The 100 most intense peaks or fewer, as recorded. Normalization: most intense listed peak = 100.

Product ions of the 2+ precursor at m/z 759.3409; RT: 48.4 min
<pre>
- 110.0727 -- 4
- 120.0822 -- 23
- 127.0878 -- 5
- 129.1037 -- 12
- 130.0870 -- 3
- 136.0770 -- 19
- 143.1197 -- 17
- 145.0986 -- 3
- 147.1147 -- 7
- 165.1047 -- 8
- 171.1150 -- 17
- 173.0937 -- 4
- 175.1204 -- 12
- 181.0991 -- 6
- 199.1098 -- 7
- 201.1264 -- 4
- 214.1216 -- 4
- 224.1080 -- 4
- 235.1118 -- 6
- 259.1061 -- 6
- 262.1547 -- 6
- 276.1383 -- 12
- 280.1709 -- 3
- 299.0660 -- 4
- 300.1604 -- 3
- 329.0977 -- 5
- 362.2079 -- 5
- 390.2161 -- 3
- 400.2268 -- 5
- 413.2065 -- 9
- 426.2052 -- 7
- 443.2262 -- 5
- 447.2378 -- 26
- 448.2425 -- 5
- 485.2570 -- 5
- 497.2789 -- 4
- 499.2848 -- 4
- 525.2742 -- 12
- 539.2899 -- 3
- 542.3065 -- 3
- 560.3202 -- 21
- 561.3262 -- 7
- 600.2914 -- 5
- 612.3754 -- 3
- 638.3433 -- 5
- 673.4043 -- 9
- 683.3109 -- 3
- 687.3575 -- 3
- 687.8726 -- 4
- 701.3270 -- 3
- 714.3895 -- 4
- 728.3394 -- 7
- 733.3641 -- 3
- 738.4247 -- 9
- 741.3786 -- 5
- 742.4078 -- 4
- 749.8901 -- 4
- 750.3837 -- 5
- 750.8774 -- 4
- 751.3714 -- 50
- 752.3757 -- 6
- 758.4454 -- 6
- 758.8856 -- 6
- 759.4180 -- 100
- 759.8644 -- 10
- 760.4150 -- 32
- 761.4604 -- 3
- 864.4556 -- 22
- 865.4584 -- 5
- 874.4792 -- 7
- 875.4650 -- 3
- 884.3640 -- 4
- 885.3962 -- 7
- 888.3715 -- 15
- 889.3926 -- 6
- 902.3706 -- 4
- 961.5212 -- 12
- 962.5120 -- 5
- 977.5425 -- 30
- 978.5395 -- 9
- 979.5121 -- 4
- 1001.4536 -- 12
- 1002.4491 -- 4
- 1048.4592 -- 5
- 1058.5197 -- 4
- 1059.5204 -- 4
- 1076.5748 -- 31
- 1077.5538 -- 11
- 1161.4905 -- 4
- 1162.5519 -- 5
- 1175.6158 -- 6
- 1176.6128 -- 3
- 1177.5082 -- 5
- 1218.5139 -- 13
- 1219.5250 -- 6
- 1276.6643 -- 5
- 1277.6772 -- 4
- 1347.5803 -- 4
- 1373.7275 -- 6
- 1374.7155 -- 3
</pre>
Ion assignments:
120.0822 imm F
136.0770 imm Y
171.1150 b2
143.1197 a2
888.3715 y6
1218.5139 y9
1001.4536 y7
175.1204 y1
728.3394 y5
1219.5250 y9 isotope
600.2914 y4
485.2570 y3
1347.5803 y10
1002.4491 y7 isotope
1161.4905 y8
300.1604 b3
Peptide candidates:
- GLEGC(+57.02)LC(+57.02)QDFYR - 0.99
PTMs: carbamidomethylation on C5 and carbamidomethylation on C7 | Mass error: +15.4 ppm | Taxon: Homo sapiens

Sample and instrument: The sample is from Homo sapiens. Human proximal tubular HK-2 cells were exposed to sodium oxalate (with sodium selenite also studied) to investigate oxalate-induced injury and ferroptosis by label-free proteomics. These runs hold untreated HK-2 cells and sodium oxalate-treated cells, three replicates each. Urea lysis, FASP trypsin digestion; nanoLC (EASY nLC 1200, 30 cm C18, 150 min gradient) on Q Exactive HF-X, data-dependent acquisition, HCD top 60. Experimental condition: strain: HK-2; material: cells. Cleaved with trypsin. Fragmentation method: HCD.